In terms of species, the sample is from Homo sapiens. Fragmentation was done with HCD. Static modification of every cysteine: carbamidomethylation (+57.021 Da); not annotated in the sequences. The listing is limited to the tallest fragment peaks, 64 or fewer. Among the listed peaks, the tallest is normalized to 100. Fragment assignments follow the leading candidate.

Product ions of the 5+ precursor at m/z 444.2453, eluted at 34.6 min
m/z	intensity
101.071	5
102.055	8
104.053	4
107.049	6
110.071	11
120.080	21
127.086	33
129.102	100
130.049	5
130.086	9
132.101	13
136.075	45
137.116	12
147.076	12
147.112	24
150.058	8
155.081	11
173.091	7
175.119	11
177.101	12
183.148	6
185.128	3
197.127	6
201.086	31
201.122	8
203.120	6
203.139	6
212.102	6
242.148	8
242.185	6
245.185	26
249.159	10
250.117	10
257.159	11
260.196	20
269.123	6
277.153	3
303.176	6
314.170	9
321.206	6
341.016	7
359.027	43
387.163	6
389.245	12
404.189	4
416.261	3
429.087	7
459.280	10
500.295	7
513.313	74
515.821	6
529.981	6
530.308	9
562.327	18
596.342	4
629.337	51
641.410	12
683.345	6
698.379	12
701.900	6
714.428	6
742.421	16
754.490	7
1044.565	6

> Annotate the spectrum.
{"y4+": 513.31, "y10-NH3++": 629.34, "immonium Y": 136.08, "a2+": 127.09, "y14+++": 562.33, "y5+": 641.41, "b2+": 155.08, "y4++": 257.16, "y1+": 175.12, "y7++": 459.28, "immonium E": 102.06, "y6+": 754.49, "y13+++": 529.98, "b3+": 269.12, "y5++": 321.21, "y8++": 515.82, "y2+": 303.18, "y11++": 701.90, "immonium Q": 101.07, "y3+": 416.26}

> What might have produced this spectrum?
GPNYTPGKKEDLYLKPIQR
ID confidence: 0.99

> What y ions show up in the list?
y1, y2, y3, y4, y5, y6, y7, y8, y11, y13 and y14.

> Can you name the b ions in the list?
b2 and b3.

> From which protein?
Elongation factor 2 (EEF2, P13639), residues 431 to 449.